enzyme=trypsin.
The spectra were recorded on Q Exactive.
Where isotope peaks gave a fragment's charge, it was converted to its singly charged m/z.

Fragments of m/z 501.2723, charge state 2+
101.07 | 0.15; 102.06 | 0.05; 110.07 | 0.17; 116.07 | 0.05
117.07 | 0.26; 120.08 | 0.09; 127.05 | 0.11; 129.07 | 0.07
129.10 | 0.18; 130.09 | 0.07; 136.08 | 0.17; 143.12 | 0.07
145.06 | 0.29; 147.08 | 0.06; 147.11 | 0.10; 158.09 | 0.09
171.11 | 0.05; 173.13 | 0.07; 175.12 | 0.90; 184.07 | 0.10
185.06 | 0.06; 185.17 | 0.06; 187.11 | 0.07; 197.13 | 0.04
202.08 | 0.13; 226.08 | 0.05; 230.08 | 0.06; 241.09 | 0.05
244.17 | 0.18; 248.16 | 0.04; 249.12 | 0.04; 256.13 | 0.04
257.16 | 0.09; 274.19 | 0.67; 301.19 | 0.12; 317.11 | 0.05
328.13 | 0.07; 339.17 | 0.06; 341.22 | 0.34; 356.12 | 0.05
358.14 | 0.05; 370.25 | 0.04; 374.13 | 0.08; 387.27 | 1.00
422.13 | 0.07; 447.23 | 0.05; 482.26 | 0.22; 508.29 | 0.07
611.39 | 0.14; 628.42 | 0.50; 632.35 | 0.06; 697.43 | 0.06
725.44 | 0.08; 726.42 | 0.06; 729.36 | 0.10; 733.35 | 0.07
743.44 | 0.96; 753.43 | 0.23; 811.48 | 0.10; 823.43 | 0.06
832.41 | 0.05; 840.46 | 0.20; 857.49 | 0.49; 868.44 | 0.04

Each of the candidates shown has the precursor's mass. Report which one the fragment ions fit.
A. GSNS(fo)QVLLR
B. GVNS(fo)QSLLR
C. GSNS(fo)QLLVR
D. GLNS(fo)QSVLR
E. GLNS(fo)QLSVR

GSNS(fo)QLLVR, choice C. Matched b and y ions: 6 for A, 1 for B, 8 for C, 3 for D and 3 for E.

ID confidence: 90%
Fragment assignments:
ion	m/z
y1 +R	175.12
y2 +V	274.19
y3 +L	387.27
y5 +QL	628.42
y6 +S(fo)	743.44
y7 +N	857.49
b2 +GS	145.06
b4 +NS(fo)	374.13
y1-NH3	158.09
y2-NH3	257.16
y3-NH3	370.25
y5-NH3	611.39
y6-H2O	725.44
y6-NH3	726.42
y7-NH3	840.46
b2-H2O	127.05
b3-H2O	241.09
b4-H2O	356.12
a2	117.07
internal SN-H2O	184.07
internal SN	202.08
internal NS(fo)	230.08
internal SNS(fo)	317.11
internal NS(fo)Q	358.14
imm. Q	101.07